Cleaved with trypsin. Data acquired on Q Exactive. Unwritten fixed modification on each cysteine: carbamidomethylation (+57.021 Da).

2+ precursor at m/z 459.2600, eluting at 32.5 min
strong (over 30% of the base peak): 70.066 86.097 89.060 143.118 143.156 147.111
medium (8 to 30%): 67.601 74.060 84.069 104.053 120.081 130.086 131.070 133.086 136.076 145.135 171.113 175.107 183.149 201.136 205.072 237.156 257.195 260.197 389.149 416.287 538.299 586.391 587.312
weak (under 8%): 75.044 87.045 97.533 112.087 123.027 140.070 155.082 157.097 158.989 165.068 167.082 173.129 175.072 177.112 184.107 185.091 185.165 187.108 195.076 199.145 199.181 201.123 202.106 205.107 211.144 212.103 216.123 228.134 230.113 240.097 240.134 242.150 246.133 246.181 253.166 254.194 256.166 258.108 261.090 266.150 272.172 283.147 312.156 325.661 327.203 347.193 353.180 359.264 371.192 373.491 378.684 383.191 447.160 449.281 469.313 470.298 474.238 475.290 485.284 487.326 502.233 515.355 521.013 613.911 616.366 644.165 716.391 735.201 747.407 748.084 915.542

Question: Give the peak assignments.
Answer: y1 +K at 147.111, y2 +V at 246.181, y3 +L at 359.264, y4 +Q at 487.326, y5 +E at 616.366, y6 +M at 747.407, b2 +AV at 171.113, y1-NH3 at 130.086, y4-H2O at 469.313, y4-NH3 at 470.298, a2 at 143.118, int. EQL-H2O at 353.180, int. EQL at 371.192, int. MEQ at 389.149, int. MEQL at 502.233, immonium L/I at 86.097, immonium M at 104.053

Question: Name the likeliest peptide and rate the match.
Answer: AVMEQLVK, 99%

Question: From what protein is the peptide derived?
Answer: Argonaute family member (LOC112282399, A0A2K1LB40, Physcomitrium patens), residues 374 to 381 (not unique: other genes encoding it, 2).